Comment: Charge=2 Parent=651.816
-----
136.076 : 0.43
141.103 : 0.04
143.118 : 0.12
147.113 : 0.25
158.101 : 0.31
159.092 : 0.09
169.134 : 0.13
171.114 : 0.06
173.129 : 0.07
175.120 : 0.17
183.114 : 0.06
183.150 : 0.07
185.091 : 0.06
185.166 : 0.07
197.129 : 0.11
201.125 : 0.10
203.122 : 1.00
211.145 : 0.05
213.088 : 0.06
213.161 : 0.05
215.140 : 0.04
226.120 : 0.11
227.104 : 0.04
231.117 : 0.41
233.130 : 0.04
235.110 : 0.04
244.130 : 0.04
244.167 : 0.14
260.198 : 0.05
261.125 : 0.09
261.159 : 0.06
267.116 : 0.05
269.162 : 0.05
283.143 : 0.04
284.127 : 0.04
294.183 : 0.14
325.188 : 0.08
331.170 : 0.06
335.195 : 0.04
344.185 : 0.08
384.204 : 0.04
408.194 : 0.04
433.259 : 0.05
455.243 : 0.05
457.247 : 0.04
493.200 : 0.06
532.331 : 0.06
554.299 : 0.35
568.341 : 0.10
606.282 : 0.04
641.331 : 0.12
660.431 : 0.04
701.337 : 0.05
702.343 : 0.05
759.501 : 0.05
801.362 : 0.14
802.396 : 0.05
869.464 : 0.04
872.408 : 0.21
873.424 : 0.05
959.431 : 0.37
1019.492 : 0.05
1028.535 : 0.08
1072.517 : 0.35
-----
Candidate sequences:
1. MVLSAC[Carbamidomethyl]SPYFK (confidence 99%)
PTMs: carbamidomethylation on C6 | Elemental formula: C59H91N13O16S2 | Cleavages seen: 9 of 10 | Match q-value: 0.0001 | Taxon: Bombyx mori | Observed mass: 1301.617 Da | Stretches of unproven order: M1-V2
What each peak is:
ion	m/z
imm(Y)	136.076
y1	147.113
internal LS-CO	173.129
internal LS-H2O	183.114
internal SP	185.091
internal VL-CO	185.166
internal LS	201.125
a2	203.122
internal VL	213.161
b2	231.117
internal PY-CO	233.130
internal PY	261.125
y2	294.183
internal PYF	408.194
y3	457.247
y4	554.299
y5	641.331
y6	801.362
y7	872.408
y8	959.431
y9	1072.517

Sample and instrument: Material from Bombyx mori was analysed. Developmental time course of the silkworm Bombyx mori covering egg, larval, pupal and adult stages, profiled by paired proteomics and 3' RNA-seq from the same whole-animal samples. Five pooled replicates per timepoint were measured by label-free single-shot proteomics to characterise stage-specific protein dynamics and compare them with transcripts and with Drosophila melanogaster. Conditions of this sample: material: whole animal; time: pupa, day 3 post-pupation; stage: pupa. The enzyme used for digestion was trypsin. Fragmentation: HCD; instrument: Orbitrap Exploris 480.